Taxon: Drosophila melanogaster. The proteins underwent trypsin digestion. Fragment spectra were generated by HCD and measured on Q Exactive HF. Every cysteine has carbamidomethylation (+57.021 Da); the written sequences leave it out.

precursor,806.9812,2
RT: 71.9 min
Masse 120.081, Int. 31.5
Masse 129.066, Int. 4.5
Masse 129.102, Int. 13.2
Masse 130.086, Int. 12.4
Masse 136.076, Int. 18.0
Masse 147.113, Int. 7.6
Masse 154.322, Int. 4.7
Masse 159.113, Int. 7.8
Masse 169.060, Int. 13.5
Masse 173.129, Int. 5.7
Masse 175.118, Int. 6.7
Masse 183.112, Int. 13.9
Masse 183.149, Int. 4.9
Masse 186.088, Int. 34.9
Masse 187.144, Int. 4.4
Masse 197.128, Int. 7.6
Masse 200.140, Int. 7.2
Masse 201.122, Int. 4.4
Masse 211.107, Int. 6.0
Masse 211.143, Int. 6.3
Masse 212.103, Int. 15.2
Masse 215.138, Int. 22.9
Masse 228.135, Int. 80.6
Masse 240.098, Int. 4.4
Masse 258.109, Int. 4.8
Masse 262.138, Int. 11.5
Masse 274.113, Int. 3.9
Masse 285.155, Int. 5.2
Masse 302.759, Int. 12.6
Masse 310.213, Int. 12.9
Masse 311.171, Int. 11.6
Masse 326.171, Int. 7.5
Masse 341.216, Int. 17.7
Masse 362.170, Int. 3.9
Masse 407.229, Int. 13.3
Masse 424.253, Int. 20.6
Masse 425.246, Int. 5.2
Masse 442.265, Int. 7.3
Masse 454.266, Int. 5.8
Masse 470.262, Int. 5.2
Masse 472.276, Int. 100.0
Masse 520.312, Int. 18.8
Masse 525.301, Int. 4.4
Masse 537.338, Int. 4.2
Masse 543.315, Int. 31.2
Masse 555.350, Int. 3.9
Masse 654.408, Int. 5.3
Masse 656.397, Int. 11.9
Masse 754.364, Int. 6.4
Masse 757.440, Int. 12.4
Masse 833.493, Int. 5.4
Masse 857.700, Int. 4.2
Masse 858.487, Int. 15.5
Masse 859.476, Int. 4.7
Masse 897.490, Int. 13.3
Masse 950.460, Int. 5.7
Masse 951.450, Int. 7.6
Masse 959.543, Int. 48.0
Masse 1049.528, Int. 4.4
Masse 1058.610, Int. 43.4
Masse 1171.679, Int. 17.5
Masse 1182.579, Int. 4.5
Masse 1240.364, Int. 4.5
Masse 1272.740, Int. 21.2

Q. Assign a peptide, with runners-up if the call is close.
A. LNLTLVTTTLAPLDK - confident, 99%

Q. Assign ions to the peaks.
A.
129.102: y1-H2O
130.086: y1-NH3
147.113: y1
173.129: internal VT-CO
183.112: internal VT-H2O
183.149: internal PL-CO
187.144: internal LT-CO
197.128: internal LT-H2O
200.140: a2
201.122: internal VT
211.107: b2-NH3
211.143: internal PL
215.138: internal LT
228.135: b2
262.138: y2
326.171: internal PLD
341.216: b3
424.253: b4-H2O
425.246: b4-NH3
442.265: b4
454.266: y4-H2O
472.276: y4
525.301: y5-H2O
537.338: b5-H2O
543.315: y5
555.350: b5
654.408: b6
656.397: y6
757.440: y7
858.487: y8
959.543: y9
1058.610: y10
1171.679: y11
1272.740: y12

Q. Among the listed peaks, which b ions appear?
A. b2, b3, b4, b5 and b6.